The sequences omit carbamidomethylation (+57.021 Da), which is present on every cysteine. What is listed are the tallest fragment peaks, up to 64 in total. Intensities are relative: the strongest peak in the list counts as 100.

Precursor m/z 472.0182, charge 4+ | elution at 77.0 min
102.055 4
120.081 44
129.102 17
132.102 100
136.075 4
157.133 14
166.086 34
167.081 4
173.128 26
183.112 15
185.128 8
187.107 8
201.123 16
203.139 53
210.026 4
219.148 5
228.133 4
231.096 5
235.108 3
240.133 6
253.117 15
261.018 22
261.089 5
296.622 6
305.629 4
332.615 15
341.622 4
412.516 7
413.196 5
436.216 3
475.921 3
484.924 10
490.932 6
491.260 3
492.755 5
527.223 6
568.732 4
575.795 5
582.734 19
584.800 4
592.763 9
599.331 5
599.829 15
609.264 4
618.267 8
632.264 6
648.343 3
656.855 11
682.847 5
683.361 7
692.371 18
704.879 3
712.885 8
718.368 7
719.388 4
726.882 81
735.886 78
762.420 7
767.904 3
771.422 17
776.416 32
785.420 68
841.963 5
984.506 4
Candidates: {"KEVGRKPPTFGDASVIAL": 0.90}
PTMs: none; Formula: C85H141N23O25; Theoretical neutral mass: 1884.0469 Da; Share of listed intensity explained: 57%; Bonds covered: 6 of 17; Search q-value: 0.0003; Protein: ATP synthase F(1) complex subunit gamma, mitochondrial (ATP5F1C, P36542); Stretches of unproven order: K1-D12
Interpreted peaks: 102.06 Imm-E, 120.08 Imm-F, 132.10 y1, 185.13 y2-H2O, 187.11 int(SV), 203.14 y2, 240.13 b2-H2O, 490.93 b14^3+, 648.34 b12-NH3^2+, 656.86 b12^2+, 683.36 b13-H2O^2+, 692.37 b13^2+, 726.88 b14-H2O^2+, 735.89 b14^2+, 776.42 b15-H2O^2+, 785.42 b15^2+, 841.96 b16^2+

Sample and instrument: The specimen is from Homo sapiens. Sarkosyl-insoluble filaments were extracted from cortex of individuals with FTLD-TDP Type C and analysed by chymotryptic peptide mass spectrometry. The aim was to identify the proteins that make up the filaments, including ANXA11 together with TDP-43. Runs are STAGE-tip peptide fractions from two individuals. Sample conditions: material: prefrontal cortex, sarkosyl-insoluble filament extract; clinical group: FTLD-TDP type C; extract: sarkosyl-insoluble, chymotrypsin digest; fraction: 1. Protease used: chymotrypsin. Fragment spectra were generated by HCD and measured on Q Exactive Plus.